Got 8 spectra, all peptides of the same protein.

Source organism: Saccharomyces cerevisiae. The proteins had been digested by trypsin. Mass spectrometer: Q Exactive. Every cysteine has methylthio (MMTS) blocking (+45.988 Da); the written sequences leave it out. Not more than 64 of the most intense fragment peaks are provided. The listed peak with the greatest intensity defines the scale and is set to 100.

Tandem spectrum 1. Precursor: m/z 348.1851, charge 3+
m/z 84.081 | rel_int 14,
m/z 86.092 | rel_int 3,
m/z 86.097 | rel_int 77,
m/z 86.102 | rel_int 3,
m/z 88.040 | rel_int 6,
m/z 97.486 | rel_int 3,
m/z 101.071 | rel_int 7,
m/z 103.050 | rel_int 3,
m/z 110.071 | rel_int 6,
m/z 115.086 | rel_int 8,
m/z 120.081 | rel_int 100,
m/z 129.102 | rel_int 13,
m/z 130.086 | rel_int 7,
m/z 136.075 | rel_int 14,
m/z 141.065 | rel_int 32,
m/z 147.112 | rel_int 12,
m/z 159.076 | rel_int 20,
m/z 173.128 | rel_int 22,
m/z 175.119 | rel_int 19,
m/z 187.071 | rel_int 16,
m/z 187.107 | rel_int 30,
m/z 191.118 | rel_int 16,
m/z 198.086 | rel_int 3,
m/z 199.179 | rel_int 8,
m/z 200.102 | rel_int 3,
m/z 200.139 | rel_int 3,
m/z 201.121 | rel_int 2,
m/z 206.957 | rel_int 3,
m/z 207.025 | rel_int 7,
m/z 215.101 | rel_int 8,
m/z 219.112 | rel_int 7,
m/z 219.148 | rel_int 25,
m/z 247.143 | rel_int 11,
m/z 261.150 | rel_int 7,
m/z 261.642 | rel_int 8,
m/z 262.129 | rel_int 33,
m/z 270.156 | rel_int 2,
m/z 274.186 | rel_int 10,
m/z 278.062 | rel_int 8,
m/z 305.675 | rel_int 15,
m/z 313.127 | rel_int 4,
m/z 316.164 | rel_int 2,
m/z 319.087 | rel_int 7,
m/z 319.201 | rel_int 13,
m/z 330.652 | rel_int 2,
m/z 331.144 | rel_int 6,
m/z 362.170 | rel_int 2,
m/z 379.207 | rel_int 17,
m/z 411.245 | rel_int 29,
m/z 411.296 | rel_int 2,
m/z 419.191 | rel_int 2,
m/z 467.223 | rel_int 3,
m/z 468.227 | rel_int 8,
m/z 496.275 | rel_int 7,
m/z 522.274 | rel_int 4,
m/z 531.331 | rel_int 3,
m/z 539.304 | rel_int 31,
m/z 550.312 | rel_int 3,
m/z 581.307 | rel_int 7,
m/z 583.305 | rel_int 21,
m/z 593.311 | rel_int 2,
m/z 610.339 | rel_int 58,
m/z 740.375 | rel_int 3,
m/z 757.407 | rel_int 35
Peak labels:
175.119,y1
274.186,y2
411.245,y3
539.304,y4
270.156,y4^2+
610.339,y5
305.675,y5^2+
757.407,y6
379.207,y6^2+
187.071,b2
522.274,y4-NH3
261.642,y4-NH3^2+
593.311,y5-NH3
740.375,y6-NH3
159.076,a2
187.107,internal DV-CO
191.118,internal FA-CO
200.102,internal AQ
215.101,internal DV
219.112,internal FA
219.148,internal VF-CO
247.143,internal VF
362.170,internal DVF
88.040,imm(D)
101.071,imm(Q)
110.071,imm(H)
120.081,imm(F)
Assignment: ADVFAQHVR (99%)

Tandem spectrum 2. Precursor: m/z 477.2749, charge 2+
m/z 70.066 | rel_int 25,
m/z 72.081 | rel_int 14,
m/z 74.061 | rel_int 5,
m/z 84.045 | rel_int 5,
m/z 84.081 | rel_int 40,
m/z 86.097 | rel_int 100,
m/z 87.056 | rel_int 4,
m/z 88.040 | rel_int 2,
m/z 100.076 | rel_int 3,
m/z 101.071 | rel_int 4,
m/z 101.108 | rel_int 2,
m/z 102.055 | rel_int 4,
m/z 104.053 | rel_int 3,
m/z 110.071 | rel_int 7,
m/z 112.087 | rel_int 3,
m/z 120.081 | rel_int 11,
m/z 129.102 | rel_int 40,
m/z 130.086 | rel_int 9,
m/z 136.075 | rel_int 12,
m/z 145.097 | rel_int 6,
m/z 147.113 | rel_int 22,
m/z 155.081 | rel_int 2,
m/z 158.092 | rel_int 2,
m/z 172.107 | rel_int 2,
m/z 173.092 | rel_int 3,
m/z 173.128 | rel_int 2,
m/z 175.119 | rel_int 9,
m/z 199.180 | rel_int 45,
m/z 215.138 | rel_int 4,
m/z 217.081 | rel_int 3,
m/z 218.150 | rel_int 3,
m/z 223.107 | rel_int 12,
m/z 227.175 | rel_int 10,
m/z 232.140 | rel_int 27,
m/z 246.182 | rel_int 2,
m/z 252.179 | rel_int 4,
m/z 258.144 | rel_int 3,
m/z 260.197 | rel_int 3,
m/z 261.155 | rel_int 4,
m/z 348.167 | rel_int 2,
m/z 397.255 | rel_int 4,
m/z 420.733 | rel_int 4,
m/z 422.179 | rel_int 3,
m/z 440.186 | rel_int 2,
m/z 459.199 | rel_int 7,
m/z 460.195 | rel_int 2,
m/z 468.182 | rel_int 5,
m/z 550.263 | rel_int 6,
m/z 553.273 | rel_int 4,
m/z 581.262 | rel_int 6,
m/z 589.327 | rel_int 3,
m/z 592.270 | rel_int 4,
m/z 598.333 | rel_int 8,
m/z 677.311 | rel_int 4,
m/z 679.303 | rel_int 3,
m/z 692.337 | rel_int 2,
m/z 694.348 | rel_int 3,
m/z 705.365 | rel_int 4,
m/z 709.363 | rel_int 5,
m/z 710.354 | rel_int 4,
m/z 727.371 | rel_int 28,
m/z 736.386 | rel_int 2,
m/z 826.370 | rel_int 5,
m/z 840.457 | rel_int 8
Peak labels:
147.113,y1
260.197,y2
397.255,y3
598.333,y5
727.371,y6
840.457,y7
420.733,y7^2+
227.175,b2
694.348,b6
129.102,y1-H2O
130.086,y1-NH3
709.363,y6-H2O
710.354,y6-NH3
199.180,a2
217.081,internal ES
468.182,internal ESNH
84.045,imm(E-H2O)
84.081,imm(K-NH3)
86.097,imm(L/I)
87.056,imm(N)
101.108,imm(K)
102.055,imm(E)
110.071,imm(H)
Assignment: LLESNHLK (99%)

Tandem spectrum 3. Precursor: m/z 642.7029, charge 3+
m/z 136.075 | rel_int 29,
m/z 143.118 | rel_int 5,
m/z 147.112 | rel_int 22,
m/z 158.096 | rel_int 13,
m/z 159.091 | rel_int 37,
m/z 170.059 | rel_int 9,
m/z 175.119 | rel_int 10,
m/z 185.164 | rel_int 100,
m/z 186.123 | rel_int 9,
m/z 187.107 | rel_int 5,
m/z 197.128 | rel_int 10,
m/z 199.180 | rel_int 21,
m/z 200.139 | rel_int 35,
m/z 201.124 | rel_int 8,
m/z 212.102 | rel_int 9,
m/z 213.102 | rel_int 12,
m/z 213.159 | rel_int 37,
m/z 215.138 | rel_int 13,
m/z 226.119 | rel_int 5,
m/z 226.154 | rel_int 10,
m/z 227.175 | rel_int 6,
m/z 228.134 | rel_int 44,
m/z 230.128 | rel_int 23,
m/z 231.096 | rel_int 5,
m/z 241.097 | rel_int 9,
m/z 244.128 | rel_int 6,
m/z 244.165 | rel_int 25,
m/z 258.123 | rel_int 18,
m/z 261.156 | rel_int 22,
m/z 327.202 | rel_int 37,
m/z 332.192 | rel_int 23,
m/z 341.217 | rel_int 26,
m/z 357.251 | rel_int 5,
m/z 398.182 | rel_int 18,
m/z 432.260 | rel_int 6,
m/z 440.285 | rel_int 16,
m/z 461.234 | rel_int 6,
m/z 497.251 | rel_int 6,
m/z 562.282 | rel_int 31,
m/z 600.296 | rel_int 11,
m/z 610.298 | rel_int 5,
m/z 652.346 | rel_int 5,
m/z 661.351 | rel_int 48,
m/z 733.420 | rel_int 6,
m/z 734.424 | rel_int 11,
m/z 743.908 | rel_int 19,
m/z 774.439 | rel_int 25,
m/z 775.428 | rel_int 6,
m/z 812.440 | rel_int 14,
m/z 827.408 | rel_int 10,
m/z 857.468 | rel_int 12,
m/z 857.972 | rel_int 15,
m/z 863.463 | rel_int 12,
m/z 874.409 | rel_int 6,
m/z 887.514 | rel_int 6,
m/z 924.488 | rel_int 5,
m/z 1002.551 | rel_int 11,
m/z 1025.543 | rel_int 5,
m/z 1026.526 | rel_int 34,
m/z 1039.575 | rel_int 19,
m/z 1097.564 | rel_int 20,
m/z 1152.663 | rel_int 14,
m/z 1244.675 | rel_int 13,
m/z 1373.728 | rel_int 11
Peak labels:
147.112,y1
261.156,y2
332.192,y3
461.234,y4
562.282,y5
661.351,y6
774.439,y7
887.514,y8
1002.551,y9
1244.675,y12
1373.728,y13
743.908,y14^2+
857.468,y16^2+
213.159,b2
327.202,b3
440.285,b4
1039.575,b10
1152.663,b11
244.128,y2-NH3
185.164,a2
186.123,internal GK
199.180,internal LI-CO
200.139,internal IN-CO
201.124,internal VT
227.175,internal LI
228.134,internal IN
231.096,internal TE
341.217,internal INL
857.972,y16^2+ iso1
Assignment: VINLIEGGKDIIVTEANK (99%)

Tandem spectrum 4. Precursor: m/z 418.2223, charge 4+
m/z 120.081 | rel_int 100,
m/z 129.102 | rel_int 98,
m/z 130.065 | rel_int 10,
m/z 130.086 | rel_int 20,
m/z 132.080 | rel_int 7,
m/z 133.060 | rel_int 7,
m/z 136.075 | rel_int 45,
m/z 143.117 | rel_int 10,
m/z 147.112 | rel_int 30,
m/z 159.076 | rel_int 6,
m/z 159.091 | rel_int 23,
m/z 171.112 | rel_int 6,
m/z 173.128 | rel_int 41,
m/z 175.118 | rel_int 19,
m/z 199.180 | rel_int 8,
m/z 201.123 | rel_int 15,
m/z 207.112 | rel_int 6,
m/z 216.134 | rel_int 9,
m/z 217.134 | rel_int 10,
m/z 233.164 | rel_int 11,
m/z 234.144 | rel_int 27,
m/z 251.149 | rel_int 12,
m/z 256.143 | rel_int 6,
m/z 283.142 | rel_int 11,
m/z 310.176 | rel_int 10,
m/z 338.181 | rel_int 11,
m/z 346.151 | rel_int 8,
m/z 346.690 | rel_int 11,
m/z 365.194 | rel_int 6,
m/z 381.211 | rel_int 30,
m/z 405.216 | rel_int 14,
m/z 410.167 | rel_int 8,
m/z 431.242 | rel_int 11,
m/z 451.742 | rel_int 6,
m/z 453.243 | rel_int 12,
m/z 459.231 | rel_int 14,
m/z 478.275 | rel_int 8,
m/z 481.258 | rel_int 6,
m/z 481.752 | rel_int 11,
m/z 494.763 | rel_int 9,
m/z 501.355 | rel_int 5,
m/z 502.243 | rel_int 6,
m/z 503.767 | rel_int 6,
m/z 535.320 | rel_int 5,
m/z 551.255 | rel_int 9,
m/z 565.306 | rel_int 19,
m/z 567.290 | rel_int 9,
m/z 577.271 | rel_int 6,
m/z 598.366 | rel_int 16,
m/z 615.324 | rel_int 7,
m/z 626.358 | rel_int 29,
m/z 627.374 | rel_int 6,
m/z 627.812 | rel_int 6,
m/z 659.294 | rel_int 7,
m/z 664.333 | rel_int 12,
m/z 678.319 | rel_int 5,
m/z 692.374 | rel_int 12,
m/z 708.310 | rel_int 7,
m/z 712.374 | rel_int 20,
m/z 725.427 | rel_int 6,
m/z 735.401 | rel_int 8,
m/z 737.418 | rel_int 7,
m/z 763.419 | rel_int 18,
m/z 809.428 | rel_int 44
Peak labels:
147.112,y1
234.144,y2
381.211,y3
567.290,y4
201.123,b2
692.374,b6
346.690,b6^2+
453.243,b8^2+
503.767,b9^2+
129.102,y1-H2O
130.086,y1-NH3
216.134,y2-H2O
494.763,b9-H2O^2+
173.128,a2
577.271,internal PEHVN
678.319,internal PEHVNT
120.081,imm(F)
159.091,imm(W)
Assignment: SLKPEHVNTPWFSK (99%)
Likely co-fragmented peptide: VARPTSLHPFNIYR [z=4] - b2 171.112, y1 175.118, y2 338.181, y4 565.306, y5 712.374, b7 725.427, y6 809.428

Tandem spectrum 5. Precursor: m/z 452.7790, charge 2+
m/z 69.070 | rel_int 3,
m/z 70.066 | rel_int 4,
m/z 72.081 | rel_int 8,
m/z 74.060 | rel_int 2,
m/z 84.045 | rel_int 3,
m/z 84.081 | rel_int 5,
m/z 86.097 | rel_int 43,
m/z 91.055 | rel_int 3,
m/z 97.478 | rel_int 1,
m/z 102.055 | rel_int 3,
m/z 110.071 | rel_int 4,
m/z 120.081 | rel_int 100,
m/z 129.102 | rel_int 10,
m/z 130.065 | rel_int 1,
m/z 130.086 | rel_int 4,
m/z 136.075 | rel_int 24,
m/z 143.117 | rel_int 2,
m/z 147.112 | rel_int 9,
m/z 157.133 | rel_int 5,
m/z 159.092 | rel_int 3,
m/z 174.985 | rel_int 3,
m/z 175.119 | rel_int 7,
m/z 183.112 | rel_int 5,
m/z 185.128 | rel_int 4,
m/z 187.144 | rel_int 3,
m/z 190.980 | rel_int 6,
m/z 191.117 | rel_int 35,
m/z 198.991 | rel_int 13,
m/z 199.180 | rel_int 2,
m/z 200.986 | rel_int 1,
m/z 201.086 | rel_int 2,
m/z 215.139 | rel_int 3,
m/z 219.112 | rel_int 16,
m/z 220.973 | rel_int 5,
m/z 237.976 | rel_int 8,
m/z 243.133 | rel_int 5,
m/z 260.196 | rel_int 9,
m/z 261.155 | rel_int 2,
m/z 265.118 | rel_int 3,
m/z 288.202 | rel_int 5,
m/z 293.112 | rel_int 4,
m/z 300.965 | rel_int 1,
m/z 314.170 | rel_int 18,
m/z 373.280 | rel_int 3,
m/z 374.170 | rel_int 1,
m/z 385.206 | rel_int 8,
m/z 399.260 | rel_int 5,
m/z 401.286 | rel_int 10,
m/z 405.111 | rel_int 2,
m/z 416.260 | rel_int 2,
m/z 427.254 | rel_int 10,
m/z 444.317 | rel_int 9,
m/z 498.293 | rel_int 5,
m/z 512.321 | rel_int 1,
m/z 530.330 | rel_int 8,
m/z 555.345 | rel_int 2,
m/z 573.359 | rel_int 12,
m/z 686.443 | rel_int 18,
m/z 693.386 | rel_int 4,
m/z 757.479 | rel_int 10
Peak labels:
147.112,y1
260.196,y2
373.280,y3
444.317,y4
573.359,y5
686.443,y6
757.479,y7
219.112,b2
129.102,y1-H2O
130.086,y1-NH3
555.345,y5-H2O
191.117,a2
157.133,internal AI-CO
185.128,internal AI
201.086,internal EA
215.139,internal IE-CO
243.133,internal IE
314.170,internal AIE
385.206,internal AIEA
427.254,internal IEAI
84.045,imm(E-H2O)
84.081,imm(K-NH3)
86.097,imm(L/I)
102.055,imm(E)
120.081,imm(F)
Assignment: FAIEAIIK (99%)

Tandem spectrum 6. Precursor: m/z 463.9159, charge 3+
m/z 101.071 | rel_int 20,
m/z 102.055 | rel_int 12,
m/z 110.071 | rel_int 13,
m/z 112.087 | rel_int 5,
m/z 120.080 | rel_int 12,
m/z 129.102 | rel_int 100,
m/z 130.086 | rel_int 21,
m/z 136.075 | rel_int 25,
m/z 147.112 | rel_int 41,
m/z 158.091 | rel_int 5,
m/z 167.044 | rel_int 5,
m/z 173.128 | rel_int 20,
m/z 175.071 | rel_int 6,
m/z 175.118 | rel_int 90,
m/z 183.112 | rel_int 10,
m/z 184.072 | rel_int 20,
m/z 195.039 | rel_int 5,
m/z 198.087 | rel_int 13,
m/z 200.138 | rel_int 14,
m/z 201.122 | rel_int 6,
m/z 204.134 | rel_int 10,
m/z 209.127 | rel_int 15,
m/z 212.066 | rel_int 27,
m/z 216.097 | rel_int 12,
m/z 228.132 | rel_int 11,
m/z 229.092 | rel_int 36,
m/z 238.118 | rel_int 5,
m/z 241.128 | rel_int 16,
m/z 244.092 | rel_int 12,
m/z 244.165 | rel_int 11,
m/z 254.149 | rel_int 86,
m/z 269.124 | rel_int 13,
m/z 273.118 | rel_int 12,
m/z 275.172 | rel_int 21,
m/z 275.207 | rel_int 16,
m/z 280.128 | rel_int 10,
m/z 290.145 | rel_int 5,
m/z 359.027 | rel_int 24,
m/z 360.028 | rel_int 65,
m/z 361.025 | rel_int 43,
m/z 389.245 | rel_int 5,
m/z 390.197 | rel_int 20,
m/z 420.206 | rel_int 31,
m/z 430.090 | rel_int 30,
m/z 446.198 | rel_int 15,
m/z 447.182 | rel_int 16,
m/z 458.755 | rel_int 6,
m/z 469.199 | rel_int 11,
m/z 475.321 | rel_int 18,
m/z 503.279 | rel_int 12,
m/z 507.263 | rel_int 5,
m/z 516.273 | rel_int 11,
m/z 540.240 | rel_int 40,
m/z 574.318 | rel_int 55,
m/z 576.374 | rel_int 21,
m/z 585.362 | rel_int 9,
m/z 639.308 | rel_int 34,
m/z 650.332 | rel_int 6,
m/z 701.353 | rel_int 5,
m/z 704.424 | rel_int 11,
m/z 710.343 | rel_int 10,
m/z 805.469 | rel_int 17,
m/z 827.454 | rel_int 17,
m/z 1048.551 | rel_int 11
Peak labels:
147.112,y1
275.207,y2
475.321,y4
576.374,y5
704.424,y6
805.469,y7
1048.551,y9
229.092,b2
129.102,y1-H2O
130.086,y1-NH3
458.755,y8-H2O^2+
516.273,y9-NH3^2+
212.066,b2-NH3
101.071,imm(Q)
102.055,imm(E)
Assignment: NNINETQTSIKK (99%)

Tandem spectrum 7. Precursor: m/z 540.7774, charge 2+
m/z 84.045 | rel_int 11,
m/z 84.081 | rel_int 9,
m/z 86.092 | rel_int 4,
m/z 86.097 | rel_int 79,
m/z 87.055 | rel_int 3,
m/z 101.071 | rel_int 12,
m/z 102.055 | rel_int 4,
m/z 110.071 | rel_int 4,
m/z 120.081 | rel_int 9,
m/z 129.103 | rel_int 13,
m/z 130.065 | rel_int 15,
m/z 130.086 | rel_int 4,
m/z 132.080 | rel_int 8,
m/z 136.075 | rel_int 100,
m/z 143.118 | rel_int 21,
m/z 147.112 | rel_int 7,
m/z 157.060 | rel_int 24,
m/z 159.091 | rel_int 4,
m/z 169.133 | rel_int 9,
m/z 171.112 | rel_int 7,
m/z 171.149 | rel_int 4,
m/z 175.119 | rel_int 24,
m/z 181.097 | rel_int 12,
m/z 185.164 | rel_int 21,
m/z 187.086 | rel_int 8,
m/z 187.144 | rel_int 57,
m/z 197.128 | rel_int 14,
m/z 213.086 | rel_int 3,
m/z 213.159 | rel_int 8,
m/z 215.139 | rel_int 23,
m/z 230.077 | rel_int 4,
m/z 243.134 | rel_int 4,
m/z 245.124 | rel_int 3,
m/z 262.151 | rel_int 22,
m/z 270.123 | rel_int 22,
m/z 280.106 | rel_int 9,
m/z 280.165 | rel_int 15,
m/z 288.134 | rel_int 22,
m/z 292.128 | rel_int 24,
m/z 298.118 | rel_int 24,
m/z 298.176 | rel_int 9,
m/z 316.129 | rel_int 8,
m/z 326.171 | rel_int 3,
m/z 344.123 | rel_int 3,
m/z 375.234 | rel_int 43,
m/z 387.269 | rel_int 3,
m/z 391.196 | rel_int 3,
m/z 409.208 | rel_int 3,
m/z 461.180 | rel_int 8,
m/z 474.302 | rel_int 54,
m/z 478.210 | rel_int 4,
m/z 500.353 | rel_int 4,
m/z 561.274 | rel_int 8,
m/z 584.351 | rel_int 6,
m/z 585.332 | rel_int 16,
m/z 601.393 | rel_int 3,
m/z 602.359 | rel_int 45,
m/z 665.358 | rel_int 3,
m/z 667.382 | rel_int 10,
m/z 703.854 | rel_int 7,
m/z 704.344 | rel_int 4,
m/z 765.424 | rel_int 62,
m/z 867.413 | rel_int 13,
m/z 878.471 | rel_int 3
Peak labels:
175.119,y1
262.151,y2
375.234,y3
474.302,y4
602.359,y5
765.424,y6
316.129,b2
245.124,y2-NH3
584.351,y5-H2O
585.332,y5-NH3
298.118,b2-H2O
461.180,b3-H2O
102.055,a1
288.134,a2
185.164,internal VL-CO
213.159,internal VL
292.128,internal YQ
391.196,internal YQV
478.210,internal WYQ
84.045,imm(E-H2O)
86.097,imm(L/I)
101.071,imm(Q)
136.075,imm(Y)
159.091,imm(W)
Assignment: EWYQVLSR (99%)

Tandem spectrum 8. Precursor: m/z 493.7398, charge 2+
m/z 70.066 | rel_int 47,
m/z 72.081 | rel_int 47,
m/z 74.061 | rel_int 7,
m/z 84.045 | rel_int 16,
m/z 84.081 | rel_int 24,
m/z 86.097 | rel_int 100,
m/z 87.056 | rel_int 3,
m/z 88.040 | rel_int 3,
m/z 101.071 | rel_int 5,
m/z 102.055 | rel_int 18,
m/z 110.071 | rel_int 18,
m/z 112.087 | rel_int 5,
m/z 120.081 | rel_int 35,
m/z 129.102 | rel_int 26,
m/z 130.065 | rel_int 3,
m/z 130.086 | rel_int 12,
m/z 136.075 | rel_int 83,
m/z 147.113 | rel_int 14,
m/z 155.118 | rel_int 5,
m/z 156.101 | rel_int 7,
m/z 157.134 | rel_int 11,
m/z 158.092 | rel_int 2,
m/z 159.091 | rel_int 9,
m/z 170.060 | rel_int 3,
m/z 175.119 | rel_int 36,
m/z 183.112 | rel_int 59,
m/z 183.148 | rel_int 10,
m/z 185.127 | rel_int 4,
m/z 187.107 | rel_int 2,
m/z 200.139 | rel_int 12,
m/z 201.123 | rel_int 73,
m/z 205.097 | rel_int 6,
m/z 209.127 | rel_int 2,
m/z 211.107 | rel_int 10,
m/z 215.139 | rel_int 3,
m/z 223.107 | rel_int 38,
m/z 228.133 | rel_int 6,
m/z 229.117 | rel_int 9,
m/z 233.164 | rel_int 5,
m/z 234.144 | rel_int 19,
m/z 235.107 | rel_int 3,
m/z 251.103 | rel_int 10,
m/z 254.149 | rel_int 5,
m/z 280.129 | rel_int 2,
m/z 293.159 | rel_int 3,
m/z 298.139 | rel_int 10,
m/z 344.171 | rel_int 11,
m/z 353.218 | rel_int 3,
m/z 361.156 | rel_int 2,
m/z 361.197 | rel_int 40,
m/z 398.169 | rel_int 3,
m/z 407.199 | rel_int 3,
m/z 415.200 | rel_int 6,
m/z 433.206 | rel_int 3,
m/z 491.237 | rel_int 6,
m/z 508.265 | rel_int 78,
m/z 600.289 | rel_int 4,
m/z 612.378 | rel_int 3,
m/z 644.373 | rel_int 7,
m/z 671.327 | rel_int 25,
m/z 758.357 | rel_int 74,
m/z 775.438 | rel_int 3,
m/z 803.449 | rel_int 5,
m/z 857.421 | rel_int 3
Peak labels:
175.119,y1
361.197,y2
508.265,y3
671.327,y4
758.357,y5
857.421,y6
229.117,b2
158.092,y1-NH3
344.171,y2-NH3
491.237,y3-NH3
211.107,b2-H2O
298.139,b3-H2O
102.055,a1
201.123,a2
187.107,internal VS
223.107,internal SY-CO
251.103,internal SY
398.169,internal SYF
72.081,imm(V)
84.045,imm(E-H2O)
112.087,imm(R-NH3)
120.081,imm(F)
136.075,imm(Y)
159.091,imm(W)
Assignment: EVSYFWR (99%)

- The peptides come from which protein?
  E3 ubiquitin-protein ligase TOM1 (TOM1, Q03280).